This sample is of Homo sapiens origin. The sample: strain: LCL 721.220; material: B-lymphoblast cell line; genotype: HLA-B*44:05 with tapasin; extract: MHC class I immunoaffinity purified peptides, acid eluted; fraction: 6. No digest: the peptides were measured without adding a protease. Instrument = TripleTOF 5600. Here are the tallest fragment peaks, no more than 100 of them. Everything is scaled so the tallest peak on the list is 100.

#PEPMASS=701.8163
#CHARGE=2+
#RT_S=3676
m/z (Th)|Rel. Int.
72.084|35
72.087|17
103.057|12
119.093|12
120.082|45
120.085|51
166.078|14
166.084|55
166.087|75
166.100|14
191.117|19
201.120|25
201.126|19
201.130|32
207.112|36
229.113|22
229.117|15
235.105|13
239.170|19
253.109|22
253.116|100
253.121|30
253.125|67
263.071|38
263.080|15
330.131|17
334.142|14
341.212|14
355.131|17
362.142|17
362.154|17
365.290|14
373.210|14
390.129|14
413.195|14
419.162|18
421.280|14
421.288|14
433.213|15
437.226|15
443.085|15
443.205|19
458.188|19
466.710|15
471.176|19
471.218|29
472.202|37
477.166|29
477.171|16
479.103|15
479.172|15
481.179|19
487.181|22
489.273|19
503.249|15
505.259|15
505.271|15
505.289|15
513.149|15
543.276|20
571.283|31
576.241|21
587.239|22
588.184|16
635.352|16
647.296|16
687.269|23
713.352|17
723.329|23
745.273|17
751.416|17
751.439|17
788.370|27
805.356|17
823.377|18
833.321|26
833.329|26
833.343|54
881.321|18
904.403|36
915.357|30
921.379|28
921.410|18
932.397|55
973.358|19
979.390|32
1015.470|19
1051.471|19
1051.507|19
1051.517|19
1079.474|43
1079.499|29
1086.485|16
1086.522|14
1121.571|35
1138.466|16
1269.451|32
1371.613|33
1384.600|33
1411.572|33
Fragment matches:
120.082  imm. F
166.087  y1
201.126  a2
229.117  b2
235.105  y2-H2O
253.116  y2
458.188  internal QDVD
471.218  y4
472.202  b4
477.166  internal DVDM[Oxidation]
833.329  b7
904.403  a8
915.357  b8-NH3
932.397  b8
1015.470  b9-CH4SO
1051.471  a9
1079.474  b9
Sequences that fit:
1. VEQDVDM[Oxidation]VFASF, probability 99%
Chemical formula: C62H91N13O22S
Calculated mass: 1401.6122 Da
Mass error: +4.1 ppm
Matched intensity: 25%
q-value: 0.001
Protein match: Pyruvate kinase PKM (PKM, P14618)
Position in protein: 233-244
Observed mass: 1401.618 Da
Residues the ladder does not order: V1-E2, Q3-D4, V5-M7